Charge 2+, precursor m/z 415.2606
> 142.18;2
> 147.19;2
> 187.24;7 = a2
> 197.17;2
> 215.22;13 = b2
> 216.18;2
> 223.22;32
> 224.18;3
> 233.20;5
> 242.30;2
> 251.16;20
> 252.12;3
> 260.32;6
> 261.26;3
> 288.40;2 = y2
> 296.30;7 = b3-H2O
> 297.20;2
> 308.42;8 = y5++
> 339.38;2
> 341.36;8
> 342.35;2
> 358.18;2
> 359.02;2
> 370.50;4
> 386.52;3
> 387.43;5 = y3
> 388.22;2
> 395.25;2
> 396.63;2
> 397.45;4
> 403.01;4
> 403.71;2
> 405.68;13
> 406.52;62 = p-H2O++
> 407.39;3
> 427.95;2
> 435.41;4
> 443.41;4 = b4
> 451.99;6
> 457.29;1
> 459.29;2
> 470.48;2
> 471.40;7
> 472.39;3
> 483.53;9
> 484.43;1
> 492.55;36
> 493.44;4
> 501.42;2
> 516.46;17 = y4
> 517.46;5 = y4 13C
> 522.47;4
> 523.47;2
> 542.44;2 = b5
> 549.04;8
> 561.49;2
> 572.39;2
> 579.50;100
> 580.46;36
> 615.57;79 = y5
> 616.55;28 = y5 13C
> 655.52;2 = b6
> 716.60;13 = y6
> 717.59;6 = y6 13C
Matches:
* ITVEVLR (confident)
Chemical formula: C37H68N10O11
Monoisotopic mass: 828.5069 Da
Error: -0.3 ppm
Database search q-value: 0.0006
Observed mass: 828.507 Da

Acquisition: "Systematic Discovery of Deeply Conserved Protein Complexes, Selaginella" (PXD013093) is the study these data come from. Sample from Selaginella moellendorffii. Conditions of this sample: run type: fraction series; material: green tissue; extract: native protein extract, size exclusion chromatography; fraction: SEC fraction 20. Digestion of the proteins employed trypsin. Recorded on Orbitrap Fusion Lumos. Low-resolution MS/MS; allow 0.5 m/z on fragment masses.